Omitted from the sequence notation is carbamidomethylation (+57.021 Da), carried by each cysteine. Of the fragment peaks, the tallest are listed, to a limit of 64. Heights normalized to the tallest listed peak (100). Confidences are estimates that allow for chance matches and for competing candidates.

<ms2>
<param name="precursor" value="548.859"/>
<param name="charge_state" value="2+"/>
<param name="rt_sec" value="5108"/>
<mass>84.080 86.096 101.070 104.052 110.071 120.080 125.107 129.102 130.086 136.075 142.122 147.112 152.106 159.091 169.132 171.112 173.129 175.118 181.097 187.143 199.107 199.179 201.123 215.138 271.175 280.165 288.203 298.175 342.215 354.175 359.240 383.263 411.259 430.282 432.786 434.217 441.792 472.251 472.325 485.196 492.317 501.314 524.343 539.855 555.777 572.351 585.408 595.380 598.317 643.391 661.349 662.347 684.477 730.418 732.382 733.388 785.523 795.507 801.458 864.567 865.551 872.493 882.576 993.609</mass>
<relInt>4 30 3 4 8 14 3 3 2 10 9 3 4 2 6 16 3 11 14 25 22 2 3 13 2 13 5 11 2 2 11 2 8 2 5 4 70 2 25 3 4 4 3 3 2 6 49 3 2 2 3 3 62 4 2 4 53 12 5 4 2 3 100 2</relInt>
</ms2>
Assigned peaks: 175.118 [y1]; 288.203 [y2]; 359.240 [y3]; 472.325 [y4]; 585.408 [y5]; 684.477 [y6]; 785.523 [y7]; 882.576 [y8]; 441.792 [y8^2]; 492.317 [y9^2]; 215.138 [b2]; 271.175 [y2-17]; 342.215 [y3-17]; 864.567 [y8-18]; 865.551 [y8-17]; 432.786 [y8-18^2]; 187.143 [a2]; 539.855 [p-18^2]; 171.112 [internal-TP-28]; 173.129 [internal-TV-28]; 181.097 [internal-TP-18]; 199.107 [internal-TP]; 201.123 [internal-TV]; 280.165 [internal-PTV-18]; 298.175 [internal-PTV]; 411.259 [internal-PTVL]; 524.343 [internal-PTVLL]; 595.380 [internal-PTVLLA]; 86.096 [L/I immonium]
Candidate: LTPTVLLALR (prob. 99%)
Modifications: none
Chemical formula: C51H93N13O13
Matched intensity: 79%
Bond coverage: 9 of 9
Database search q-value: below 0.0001
From protein: Uncharacterized protein (TGME49_272000, S8GJ76)
Location: 1003-1012
Residues the ladder does not order: none

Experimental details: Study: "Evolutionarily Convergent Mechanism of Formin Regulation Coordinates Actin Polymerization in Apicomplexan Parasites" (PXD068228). Organism(s): Toxoplasma gondii ME49. The sample: strain: ME49; extract: in-gel tryptic digest. Protease: trypsin. Mass spectrometer used: Orbitrap Eclipse.